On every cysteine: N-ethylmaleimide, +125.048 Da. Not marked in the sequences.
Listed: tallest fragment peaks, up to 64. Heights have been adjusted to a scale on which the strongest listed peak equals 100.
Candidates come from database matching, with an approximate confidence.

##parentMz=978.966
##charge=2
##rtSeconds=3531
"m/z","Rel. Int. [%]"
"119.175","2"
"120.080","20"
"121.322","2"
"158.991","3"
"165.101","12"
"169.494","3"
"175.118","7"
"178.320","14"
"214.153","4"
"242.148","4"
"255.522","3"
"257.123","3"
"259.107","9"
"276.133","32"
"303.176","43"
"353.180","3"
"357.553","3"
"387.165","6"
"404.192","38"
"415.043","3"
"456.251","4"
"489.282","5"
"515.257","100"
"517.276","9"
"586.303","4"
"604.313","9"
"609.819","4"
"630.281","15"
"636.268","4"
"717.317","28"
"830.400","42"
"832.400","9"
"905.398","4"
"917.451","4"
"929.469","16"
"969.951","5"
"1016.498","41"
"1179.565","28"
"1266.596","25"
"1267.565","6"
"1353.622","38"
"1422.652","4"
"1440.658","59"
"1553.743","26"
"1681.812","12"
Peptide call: FQQLSSSYSVLSDPDQR, 0.99
Theoretical neutral mass: 1955.9225 Da
Explained intensity: 89%
Measured neutral mass: 1955.917 Da
Interpreted peaks:
ion	m/z
F immonium	120.080
y(1)	175.118
QL-CO internal	214.153
QL internal	242.148
QQ internal	257.123
b(2)-NH3	259.107
b(2)	276.133
y(2)	303.176
b(3)-NH3	387.165
b(3)	404.192
a(4)	489.282
y(4)	515.257
b(4)	517.276
b(5)-H2O	586.303
b(5)	604.313
y(5)	630.281
y(6)	717.317
y(7)	830.400
y(15)-H2O(2+)	832.400
y(8)	929.469
y(9)	1016.498
y(10)	1179.565
y(11)	1266.596
y(12)	1353.622
y(13)-H2O	1422.652
y(13)	1440.658
y(14)	1553.743
y(15)	1681.812

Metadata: The study's record names Yarrowia lipolytica and Rhodotorula toruloides. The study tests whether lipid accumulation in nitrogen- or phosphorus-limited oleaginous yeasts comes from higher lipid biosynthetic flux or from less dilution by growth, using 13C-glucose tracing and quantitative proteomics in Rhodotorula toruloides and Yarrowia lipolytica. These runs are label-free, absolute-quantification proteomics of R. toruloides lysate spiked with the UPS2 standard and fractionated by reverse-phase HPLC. Sample conditions: strain: IFO0880; material: cells; method: label-free data-dependent acquisition, Orbitrap Fusion Lumos. Peptides were generated by digestion with trypsin. Acquired with HCD fragmentation.